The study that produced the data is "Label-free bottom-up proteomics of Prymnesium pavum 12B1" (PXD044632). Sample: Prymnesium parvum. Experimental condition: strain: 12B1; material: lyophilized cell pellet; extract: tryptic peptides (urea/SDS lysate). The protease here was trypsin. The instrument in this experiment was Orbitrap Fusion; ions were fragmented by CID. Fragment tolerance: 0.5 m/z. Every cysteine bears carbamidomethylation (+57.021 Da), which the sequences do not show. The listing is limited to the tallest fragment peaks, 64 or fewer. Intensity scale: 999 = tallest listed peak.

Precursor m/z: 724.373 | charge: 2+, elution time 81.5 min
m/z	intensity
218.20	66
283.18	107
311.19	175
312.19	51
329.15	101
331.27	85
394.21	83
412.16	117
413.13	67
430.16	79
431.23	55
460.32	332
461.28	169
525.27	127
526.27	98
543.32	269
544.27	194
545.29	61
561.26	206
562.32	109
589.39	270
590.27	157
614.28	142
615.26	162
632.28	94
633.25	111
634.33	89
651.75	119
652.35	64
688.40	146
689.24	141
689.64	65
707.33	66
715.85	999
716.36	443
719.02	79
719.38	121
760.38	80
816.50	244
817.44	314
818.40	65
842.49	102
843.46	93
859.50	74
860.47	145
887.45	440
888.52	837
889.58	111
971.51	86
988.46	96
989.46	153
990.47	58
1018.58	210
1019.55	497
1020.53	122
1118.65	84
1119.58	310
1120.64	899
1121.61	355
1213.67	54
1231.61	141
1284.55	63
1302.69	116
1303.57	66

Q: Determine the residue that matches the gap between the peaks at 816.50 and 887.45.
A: The residue matching the gap of 70.95 is alanine (A), residue mass 71.04.

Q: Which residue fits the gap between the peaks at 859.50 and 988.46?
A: That is a gap of 128.96, so it matches glutamate (E) (residue mass 129.04).

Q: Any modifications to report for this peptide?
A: Negative.

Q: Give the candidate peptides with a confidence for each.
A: AGTVTMAQVEEIAK, 99%

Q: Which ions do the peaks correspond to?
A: 218.20 -> y2, 311.19 -> b4-18, 329.15 -> b4, 331.27 -> y3, 412.16 -> b5-18, 430.16 -> b5, 460.32 -> y4, 543.32 -> b6-18, 561.26 -> b6, 589.39 -> y5, 614.28 -> b7-18, 632.28 -> b7, 688.40 -> y6, 715.85 -> p-18^2, 716.36 -> p-17^2, 760.38 -> b8, 816.50 -> y7, 842.49 -> b9-17, 859.50 -> b9, 887.45 -> y8, 971.51 -> b10-17, 988.46 -> b10, 1018.58 -> y9, 1119.58 -> y10, 1213.67 -> b12-17, 1284.55 -> b13-17, 1302.69 -> y12-17, 1303.57 -> y12-17 M+1

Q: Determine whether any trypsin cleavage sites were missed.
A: None were missed.